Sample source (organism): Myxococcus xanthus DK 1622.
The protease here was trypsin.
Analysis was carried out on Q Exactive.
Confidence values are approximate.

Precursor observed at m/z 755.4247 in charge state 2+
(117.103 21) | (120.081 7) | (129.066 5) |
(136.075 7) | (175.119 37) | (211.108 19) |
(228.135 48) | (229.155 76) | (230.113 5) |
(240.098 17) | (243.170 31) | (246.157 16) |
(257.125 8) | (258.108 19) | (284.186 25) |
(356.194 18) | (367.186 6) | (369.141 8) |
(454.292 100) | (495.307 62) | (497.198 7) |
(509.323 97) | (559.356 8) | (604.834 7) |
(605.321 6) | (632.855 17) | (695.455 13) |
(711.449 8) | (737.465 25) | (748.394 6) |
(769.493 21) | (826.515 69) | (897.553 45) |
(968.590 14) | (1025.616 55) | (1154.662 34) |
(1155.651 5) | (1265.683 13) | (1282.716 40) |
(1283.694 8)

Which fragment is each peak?
129.066 (int(GA)); 175.119 (y1+); 211.108 (b2-NH3+); 228.135 (b2+); 230.113 (int(QE-CO)); 240.098 (int(QE-H2O)); 246.157 (y2+); 257.125 (int(QQ)); 258.108 (int(QE)); 356.194 (b3+); 559.356 (y5+); 632.855 (y13-H2O++); 769.493 (y7+); 826.515 (y8+); 897.553 (y9+); 968.590 (y10+); 1025.616 (y11+); 1154.662 (y12+); 1265.683 (y13-NH3+); 1282.716 (y13+)

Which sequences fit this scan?
1. VQQEGAAGPLSLLAR | near certain

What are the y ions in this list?
y1, y2, y5, y7, y8, y9, y10, y11, y12 and y13.

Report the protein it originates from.
Membrane protein (MXAN_0441, Q1DF62), residues 584 to 598.

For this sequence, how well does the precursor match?
Computed m/z 755.4228, giving +2.5 ppm error.